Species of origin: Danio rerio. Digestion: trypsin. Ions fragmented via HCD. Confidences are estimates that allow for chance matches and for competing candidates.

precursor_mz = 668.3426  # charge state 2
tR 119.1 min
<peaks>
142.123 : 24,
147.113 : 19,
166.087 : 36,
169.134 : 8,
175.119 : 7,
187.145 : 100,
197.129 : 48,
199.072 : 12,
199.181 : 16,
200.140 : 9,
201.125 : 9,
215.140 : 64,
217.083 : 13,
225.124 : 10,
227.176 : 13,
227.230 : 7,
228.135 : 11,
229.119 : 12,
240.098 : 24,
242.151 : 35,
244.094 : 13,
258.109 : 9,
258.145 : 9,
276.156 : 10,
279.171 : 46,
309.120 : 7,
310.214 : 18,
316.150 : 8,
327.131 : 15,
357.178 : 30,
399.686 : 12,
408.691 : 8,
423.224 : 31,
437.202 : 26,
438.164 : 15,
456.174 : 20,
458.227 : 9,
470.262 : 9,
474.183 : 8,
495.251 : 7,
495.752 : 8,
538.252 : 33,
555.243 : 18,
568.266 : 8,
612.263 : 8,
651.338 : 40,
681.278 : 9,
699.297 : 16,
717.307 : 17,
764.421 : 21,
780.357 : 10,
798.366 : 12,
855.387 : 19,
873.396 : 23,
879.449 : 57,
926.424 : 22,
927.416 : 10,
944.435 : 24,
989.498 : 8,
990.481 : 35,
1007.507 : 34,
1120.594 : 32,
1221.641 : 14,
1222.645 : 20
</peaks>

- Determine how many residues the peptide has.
  The peptide has 13 residues.

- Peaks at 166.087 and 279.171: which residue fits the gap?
  Observed difference: 113.084. Matching residue: leucine or isoleucine (L/I). Residue mass: 113.084.

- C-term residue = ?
  Phenylalanine [F].

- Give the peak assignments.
  y1 = 166.09, int VGA = 228.14, b2-H2O = 240.10, int GAL = 242.15, b2 = 258.11, y2 = 279.17, int SEV = 316.15, b3-H2O = 327.13, b4-H2O = 456.17, b4 = 474.18, b5-H2O = 555.24, b6-H2O = 612.26, b7-H2O = 699.30, b7 = 717.31, b8-H2O = 798.37, b9-H2O = 855.39, b9 = 873.40, b10-H2O = 926.42, b10-NH3 = 927.42, b10 = 944.44

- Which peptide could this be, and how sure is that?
  1. EQSEVGSVGALLF (secure)
Further peaks fit a co-eluting peptide: ITLQDILDFEK, charge 2, m/z 667.87; its peaks: y1 = 147.11, b2 = 215.14, y2 = 276.16, y3 = 423.22, y4 = 538.25, y5 = 651.34, y6 = 764.42, y7 = 879.45, y8 = 1007.51, y9 = 1120.59, y10 = 1221.64